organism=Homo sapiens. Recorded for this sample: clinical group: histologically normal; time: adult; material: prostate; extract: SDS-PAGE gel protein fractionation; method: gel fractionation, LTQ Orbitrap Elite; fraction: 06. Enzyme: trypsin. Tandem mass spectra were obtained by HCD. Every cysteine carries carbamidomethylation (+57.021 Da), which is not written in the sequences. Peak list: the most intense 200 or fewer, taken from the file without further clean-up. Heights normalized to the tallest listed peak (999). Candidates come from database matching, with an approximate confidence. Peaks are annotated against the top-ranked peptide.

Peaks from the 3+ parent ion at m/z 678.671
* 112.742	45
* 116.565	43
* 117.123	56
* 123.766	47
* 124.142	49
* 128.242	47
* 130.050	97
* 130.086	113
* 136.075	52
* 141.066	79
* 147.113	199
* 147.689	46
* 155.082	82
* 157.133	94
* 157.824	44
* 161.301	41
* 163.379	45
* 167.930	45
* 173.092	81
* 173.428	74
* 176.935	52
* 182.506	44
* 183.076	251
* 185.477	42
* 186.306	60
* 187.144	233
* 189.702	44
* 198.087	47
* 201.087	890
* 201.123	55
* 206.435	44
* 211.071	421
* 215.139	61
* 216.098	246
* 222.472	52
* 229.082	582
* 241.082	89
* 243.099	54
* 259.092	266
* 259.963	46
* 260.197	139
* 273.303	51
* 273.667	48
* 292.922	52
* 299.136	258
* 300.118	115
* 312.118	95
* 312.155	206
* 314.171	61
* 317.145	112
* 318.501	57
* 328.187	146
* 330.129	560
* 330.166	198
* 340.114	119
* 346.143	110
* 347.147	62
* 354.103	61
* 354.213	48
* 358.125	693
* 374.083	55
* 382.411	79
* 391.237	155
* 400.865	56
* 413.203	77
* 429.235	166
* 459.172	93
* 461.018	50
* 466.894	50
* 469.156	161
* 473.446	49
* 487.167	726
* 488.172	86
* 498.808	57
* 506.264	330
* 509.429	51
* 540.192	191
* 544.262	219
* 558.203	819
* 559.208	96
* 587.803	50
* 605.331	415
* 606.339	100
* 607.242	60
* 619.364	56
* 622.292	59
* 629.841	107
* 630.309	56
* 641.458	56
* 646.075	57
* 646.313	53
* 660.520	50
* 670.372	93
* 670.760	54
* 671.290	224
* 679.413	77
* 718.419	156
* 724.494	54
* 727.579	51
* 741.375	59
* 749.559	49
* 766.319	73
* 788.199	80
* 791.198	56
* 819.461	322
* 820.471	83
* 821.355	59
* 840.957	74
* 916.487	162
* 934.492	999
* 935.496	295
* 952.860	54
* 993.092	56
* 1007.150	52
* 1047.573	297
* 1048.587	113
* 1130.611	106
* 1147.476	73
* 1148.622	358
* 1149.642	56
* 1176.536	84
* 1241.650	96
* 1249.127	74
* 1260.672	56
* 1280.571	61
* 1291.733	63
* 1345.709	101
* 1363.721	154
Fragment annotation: y1 147.113, y2 260.197, y3 391.237, y4 506.264, y5 605.331, y6 718.419, y7 819.461, y8 934.492, y9 1047.573, y10 1148.622, y12 1363.721, b2 229.082, b3 358.125, b4 487.167, b5 558.203, b6 671.290, y1-NH3 130.086, y8-H2O 916.487, y10-H2O 1130.611, y11-H2O++ 629.841, y12-H2O 1345.709, b2-H2O 211.071, b3-H2O 340.114, b4-H2O 469.156, b5-H2O 540.192, a1 130.050, a2 201.087, a3 330.129, a4 459.172, internal TI-CO 187.144, internal SQ-H2O 198.087, internal IS 201.123, internal TI 215.139, internal SQ 216.098, internal EE-H2O 241.082, internal EE 259.092, internal SQT-H2O 299.136, internal TID-H2O 312.155, internal EAI 314.171, internal SQT 317.145, internal IVD 328.187, internal TID 330.166, internal VDM 346.143, internal DTIV 429.235, b4 iso1 488.172, b5 iso1 559.208, y5 iso1 606.339, y7 iso1 820.471, y8 iso1 935.496
Proposed peptide: [Acetyl]-DAEEAISQTIDTIVDMIK
How sure: almost certain
Alternative assignments: none
Theoretical neutral mass: 2032.9875 Da | Intensity explained: 71% | Protein match: Collagen alpha-1(VI) chain (COL6A1, P12109) | Location: 223-240 | Precursor neutral mass: 2032.991 Da